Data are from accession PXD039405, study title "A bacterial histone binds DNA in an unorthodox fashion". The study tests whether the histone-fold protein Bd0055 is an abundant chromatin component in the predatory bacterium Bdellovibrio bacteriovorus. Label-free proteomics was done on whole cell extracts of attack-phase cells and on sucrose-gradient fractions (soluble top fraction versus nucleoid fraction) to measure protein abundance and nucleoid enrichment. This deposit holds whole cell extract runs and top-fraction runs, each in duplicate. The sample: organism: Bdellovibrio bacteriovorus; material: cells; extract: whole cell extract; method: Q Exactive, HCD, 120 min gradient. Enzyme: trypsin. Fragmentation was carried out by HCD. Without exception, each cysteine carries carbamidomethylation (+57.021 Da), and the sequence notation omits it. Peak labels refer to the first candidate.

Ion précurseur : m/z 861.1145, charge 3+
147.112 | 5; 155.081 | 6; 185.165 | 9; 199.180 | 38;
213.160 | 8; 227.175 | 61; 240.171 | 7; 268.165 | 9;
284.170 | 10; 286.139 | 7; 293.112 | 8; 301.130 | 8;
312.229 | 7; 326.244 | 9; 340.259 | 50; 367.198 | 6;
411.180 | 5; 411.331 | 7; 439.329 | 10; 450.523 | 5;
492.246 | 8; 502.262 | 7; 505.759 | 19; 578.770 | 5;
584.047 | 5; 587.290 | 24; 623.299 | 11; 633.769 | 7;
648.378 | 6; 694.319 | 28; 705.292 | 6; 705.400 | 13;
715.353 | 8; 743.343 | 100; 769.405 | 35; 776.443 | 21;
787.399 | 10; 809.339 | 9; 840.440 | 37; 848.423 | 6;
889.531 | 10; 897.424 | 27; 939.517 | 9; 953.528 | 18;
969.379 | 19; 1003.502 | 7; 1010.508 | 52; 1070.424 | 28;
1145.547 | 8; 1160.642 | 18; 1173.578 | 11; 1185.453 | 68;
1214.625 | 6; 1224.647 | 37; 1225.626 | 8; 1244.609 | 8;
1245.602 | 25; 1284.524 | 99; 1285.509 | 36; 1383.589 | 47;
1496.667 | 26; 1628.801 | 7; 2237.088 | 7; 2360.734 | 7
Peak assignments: y1 = 147.11; y2 = 284.17; y7 = 769.41; y8 = 840.44; y9 = 953.53; y12 = 1224.65; b2 = 301.13; b6 = 743.34; b8 = 897.42; b9 = 1010.51; b9(2+) = 505.76; b10 = 1173.58; b10(2+) = 587.29; b11 = 1244.61; b15 = 1628.80; y8-64 = 776.44; y9-64 = 889.53; y12-64 = 1160.64; b3-18 = 411.18; b10-17(2+) = 578.77; a6 = 715.35; internal-PGI = 268.17; internal-IGD = 286.14
Interpretation: HYQTNVPGIYAIGDVIAGPM(+15.99)LAHK (99%)
Mods: oxidation on M20 | Formula: C117H181N31O33S | Intensity explained: 39% | Bonds covered: 12 of 23 | From protein: Dihydrolipoyl dehydrogenase (B9G79_05640, A0A1Z3N6K9) | Protein positions: 303-326 | Measured neutral mass: 2580.322 Da